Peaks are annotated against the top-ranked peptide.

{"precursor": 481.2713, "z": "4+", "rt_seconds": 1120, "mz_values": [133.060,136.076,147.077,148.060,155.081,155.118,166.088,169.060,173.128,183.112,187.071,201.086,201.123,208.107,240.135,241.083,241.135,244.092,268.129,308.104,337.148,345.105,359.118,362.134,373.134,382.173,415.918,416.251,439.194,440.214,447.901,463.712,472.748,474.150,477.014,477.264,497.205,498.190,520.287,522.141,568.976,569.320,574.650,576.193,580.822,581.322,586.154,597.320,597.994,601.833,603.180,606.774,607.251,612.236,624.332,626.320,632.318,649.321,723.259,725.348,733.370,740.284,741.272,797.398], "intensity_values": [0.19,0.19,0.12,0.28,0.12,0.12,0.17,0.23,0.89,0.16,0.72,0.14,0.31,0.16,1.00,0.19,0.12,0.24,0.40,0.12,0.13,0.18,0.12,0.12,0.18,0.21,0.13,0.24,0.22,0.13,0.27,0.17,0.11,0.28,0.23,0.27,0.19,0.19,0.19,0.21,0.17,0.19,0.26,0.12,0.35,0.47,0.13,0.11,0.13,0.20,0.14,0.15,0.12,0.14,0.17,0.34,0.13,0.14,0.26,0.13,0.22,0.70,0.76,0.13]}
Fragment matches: y1 +N at 133.060, y4 +KKM at 520.287, y5 +E at 649.321, y10²⁺ at 624.332, y12²⁺ +AF at 733.370, y13²⁺ +K at 797.398, y14³⁺ +K at 574.650, b2 +SL at 201.123, b10²⁺ at 580.822, b15³⁺ at 597.320, y5-NH3 at 632.318, b2-H2O at 183.112, a2 at 173.128, p-NH3⁴⁺ at 477.014, p-NH3⁴⁺+i at 477.264, b10²⁺+i at 581.322
Possible peptides: {"SLKKAFSRQNIEKKMN": "high, 99%"}
Formula: C83H144N26O24S | Calculated monoisotopic mass: 1921.0568 Da | Share of listed intensity explained: 28% | Bond coverage: 8 of 15

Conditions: The specimen is from Homo sapiens. Conditions of this sample: material: blood serum; clinical group: healthy; extract: endogenous peptides (below 10 kDa ultrafiltrate, C18 desalted). Prep note: protease digestion skipped. Spectra were acquired on Q Exactive HF.